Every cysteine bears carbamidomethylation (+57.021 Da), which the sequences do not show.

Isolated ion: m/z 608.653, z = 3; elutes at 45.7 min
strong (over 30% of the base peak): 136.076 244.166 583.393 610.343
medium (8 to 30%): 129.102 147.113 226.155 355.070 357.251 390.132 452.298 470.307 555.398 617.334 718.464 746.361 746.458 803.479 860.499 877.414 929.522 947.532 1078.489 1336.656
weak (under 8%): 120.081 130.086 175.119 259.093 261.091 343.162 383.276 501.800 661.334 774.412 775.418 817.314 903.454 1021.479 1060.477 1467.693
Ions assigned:
* 129.102 = y1-H2O+
* 130.086 = y1-NH3+
* 136.076 = imm Y
* 147.113 = y1+
* 226.155 = y2-H2O+
* 244.166 = y2+
* 259.093 = int EE
* 261.091 = int ME
* 357.251 = y3+
* 383.276 = b3+
* 390.132 = int MEE
* 452.298 = b4-H2O+
* 470.307 = b4+
* 555.398 = a5+
* 583.393 = b5+
* 617.334 = y5+
* 718.464 = a6+
* 746.458 = b6+
* 803.479 = b7+
* 860.499 = b8+
* 877.414 = y7+
* 929.522 = b9-H2O+
* 947.532 = b9+
* 1021.479 = y9+
* 1060.477 = y10-H2O+
* 1078.489 = y10+
* 1336.656 = b12+
* 1467.693 = b13+
What it could be:
1. RLISLYGGSMEEMIPK (very strong)
Mods: none | Monoisotopic mass: 1822.9321 Da | Share of listed intensity explained: 85% | Cleavages seen: 12 of 15 | Order not fixed by the main ion series: R1-I3, M10-E11

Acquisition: Organism: Homo sapiens. Note that fragmentation was by HCD.